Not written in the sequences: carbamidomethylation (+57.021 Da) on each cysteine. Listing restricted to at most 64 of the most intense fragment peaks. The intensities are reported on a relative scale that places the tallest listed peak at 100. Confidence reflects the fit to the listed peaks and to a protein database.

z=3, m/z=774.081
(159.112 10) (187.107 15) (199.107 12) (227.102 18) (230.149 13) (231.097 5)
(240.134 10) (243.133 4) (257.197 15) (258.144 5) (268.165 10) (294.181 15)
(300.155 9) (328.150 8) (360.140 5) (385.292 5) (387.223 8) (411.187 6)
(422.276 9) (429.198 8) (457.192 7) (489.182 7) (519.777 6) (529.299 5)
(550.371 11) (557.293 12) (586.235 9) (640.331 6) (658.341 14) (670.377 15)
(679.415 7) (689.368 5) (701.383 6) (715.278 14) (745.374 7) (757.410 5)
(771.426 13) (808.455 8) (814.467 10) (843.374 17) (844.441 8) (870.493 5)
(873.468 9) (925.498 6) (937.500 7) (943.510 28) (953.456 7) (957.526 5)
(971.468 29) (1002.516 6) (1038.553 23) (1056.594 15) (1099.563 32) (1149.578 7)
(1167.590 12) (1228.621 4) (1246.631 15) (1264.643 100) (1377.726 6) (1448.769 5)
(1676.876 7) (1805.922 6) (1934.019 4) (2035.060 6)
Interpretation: VSVTKEGLELPETEEEKKKF
Estimated confidence: 99%
Mods: none
Calculated mass: 2319.2210 Da
Intensity explained: 72%
Bond coverage: 17 of 19
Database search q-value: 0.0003
Measured neutral mass: 2319.221 Da
Residues the ladder does not order: V1-S2, K19-F20
Matched peaks: 159.112 a2, 187.107 b2, 199.107 int. PE-28, 227.102 int. PE, 230.149 int. TK, 231.097 int. ET, 240.134 int. KE-18, 243.133 int. LE, 257.197 int. KK, 258.144 int. KE, 268.165 b3-18, 294.181 y2, 300.155 int. EGL, 328.150 int. PET, 360.140 int. ETE, 385.292 int. KKK, 387.223 b4, 422.276 y3, 429.198 int. EGLE, 457.192 int. PETE, 489.182 int. ETEE, 519.777 y8^2+, 550.371 y4, 586.235 int. PETEE, 679.415 y5, 689.368 y11^2+, 701.383 b7, 715.278 int. PETEEE, 745.374 y12-17^2+, 808.455 y6, 814.467 b8, 925.498 b9-18, 937.500 y7, 943.510 b9, 1038.553 y8, 1056.594 b10, 1149.578 y9-18, 1167.590 y9, 1246.631 y10-18, 1264.643 y10, 1377.726 y11, 1676.876 y14, 1805.922 y15, 1934.019 y16, 2035.060 y17

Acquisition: Sampled organism(s): Caenorhabditis elegans. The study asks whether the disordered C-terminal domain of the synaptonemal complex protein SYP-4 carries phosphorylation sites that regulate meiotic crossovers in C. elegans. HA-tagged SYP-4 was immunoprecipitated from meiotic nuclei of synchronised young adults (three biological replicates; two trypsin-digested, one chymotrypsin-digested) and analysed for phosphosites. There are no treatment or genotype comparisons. Conditions of this sample: strain: syp-4::ha(ie29); gfp::cosa-1(meIs8); genotype: HA-tagged SYP-4, GFP-tagged COSA-1; material: meiotic nuclei from germline; time: young adult (48 hours after L1); medium: peptone-enriched nematode growth medium with E. coli OP50; treatment: bait: anti-HA antibody (SYP-4::HA); extract: anti-HA immunoprecipitation, in-gel digestion. Enzymatic digestion was performed using chymotrypsin.